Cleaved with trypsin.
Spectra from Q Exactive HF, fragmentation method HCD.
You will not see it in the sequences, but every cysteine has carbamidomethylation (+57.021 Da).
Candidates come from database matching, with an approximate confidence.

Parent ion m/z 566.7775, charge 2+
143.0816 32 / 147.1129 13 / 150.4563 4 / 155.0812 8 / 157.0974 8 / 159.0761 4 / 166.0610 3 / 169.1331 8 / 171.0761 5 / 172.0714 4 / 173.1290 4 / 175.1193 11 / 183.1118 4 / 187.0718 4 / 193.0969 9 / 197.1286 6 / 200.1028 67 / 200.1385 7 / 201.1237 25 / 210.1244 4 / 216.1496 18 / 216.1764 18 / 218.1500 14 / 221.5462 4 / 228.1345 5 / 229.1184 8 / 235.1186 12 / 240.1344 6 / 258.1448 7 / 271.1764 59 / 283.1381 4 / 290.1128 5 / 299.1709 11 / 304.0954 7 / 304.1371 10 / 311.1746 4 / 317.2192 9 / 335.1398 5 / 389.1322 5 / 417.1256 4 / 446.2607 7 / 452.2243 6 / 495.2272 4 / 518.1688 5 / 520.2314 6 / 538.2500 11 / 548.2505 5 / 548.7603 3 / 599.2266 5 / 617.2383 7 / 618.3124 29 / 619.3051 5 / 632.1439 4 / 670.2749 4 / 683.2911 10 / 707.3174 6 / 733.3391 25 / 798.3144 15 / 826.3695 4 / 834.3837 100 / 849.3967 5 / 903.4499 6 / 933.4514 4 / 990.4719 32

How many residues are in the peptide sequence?
12 residues in total.

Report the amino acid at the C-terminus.
Lysine, i.e. K.

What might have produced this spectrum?
AAGVTDGDEVAK
Estimated probability: 99%

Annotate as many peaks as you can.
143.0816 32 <b2> / 147.1129 13 <y1> / 150.4563 4 <?> / 155.0812 8 <?> / 157.0974 8 <int GV> / 159.0761 4 <?> / 166.0610 3 <?> / 169.1331 8 <?> / 171.0761 5 <?> / 172.0714 4 <?> / 173.1290 4 <?> / 175.1193 11 <?> / 183.1118 4 <?> / 187.0718 4 <?> / 193.0969 9 <?> / 197.1286 6 <?> / 200.1028 67 <b3> / 200.1385 7 <y2-H2O> / 201.1237 25 <y2-NH3> / 210.1244 4 <?> / 216.1496 18 <?> / 216.1764 18 <?> / 218.1500 14 <y2> / 221.5462 4 <?> / 228.1345 5 <int AGV> / 229.1184 8 <int EV> / 235.1186 12 <?> / 240.1344 6 <int GVT-H2O> / 258.1448 7 <int GVT> / 271.1764 59 <a4> / 283.1381 4 <?> / 290.1128 5 <?> / 299.1709 11 <b4> / 304.0954 7 <?> / 304.1371 10 <?> / 311.1746 4 <?> / 317.2192 9 <y3> / 335.1398 5 <?> / 389.1322 5 <int TDGD> / 417.1256 4 <int DGDE> / 446.2607 7 <y4> / 452.2243 6 <?> / 495.2272 4 <?> / 518.1688 5 <?> / 520.2314 6 <?> / 538.2500 11 <?> / 548.2505 5 <?> / 548.7603 3 <?> / 599.2266 5 <?> / 617.2383 7 <?> / 618.3124 29 <y6> / 619.3051 5 <?> / 632.1439 4 <?> / 670.2749 4 <?> / 683.2911 10 <?> / 707.3174 6 <?> / 733.3391 25 <y7> / 798.3144 15 <?> / 826.3695 4 <?> / 834.3837 100 <y8> / 849.3967 5 <?> / 903.4499 6 <?> / 933.4514 4 <y9> / 990.4719 32 <y10>